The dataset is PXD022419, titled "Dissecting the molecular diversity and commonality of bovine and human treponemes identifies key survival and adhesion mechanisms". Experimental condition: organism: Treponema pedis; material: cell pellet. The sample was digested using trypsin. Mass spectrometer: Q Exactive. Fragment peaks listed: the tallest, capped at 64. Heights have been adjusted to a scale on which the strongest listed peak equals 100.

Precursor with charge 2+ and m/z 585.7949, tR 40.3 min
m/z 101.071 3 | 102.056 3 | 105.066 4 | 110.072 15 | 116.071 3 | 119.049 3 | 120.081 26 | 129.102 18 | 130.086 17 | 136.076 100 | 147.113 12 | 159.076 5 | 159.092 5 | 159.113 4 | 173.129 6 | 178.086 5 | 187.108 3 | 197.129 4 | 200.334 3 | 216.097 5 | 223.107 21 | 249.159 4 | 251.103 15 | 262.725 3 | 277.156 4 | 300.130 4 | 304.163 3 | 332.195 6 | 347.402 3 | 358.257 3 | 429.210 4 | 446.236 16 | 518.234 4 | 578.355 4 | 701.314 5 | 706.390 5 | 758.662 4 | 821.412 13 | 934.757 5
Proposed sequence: YSVDFINGQK
Match probability: 0.99
Chemical formula: C53H79N13O17 | Theoretical neutral mass: 1169.5717 Da | Mass error: +3.0 ppm | Bond coverage: 6 of 9 | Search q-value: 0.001 | From protein: Putative RNA methyltransferase (TPE_1879, S6A0T3) | Observed mass: 1169.575 Da | Residues whose order the peaks leave open: Y1-S2, F5-I6, G8-Q9
Fragment assignments: 147.113 y1; 332.195 y3; 446.236 y4; 706.390 y6; 821.412 y7; 251.103 b2; 129.102 y1-H2O; 130.086 y1-NH3; 429.210 y4-NH3; 223.107 a2; 159.113 int. SV-CO; 187.108 int. SV; 300.130 int. NGQ; 101.071 immonium Q; 120.081 immonium F; 136.076 immonium Y